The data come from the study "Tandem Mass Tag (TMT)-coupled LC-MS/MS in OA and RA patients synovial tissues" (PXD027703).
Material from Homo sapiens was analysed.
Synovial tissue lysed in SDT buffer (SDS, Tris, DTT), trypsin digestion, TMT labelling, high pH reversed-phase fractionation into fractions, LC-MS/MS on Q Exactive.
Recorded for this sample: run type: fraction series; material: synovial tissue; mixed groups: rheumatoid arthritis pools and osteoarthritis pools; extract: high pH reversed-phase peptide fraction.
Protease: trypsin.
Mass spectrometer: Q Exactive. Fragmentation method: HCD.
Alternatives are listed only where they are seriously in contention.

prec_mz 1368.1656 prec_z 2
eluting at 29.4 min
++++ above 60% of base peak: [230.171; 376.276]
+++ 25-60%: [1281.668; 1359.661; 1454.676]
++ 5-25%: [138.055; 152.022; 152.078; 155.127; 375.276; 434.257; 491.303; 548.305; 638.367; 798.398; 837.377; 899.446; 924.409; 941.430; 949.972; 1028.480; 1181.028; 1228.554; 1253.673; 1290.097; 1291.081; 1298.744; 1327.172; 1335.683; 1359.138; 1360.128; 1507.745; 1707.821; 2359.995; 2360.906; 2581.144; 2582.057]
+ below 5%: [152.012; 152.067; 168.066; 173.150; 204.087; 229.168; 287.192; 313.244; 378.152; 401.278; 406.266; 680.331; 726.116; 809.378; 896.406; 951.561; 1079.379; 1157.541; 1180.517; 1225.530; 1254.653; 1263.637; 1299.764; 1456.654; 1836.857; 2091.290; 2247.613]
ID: [+229.1629]-GFNC[+57.0215]ESK[+229.1629]PEAEETC[+57.0215]FDK[+229.1629] - 99%
Mods: a TMT 6/10/11-plex tag on the N-terminus, carbamidomethylation on C4, a TMT 6/10/11-plex tag on K7, carbamidomethylation on C14 and a TMT 6/10/11-plex tag on K17 | Elemental formula: C109[13C]12H186N25[15N]3O39S2 | Calculated monoisotopic mass: 2734.3187 Da | Matched intensity: 71% | Bonds covered: 14 of 16 | Protein match: Fibronectin (FN1, P02751) | Measured neutral mass: 2734.317 Da
Annotated peaks: {"230.171": "whole tag", "376.276": "y1", "1454.676": "y10", "1281.668": "b7", "1359.661": "parent-NH3++", "1253.673": "a7", "837.377": "b5", "491.303": "y2", "638.367": "y3", "924.409": "b6", "1228.554": "y8", "798.398": "y4", "1359.138": "parent-H2O++", "899.446": "y5", "1181.028": "b16++ isotope", "1028.480": "y6", "1507.745": "b9", "548.305": "b3", "1707.821": "b11", "949.972": "y12++", "434.257": "b2", "809.378": "a5", "1180.517": "b16++", "1836.857": "b12", "406.266": "a2", "1263.637": "b7-H2O", "1157.541": "y7", "287.192": "b1", "896.406": "a6"}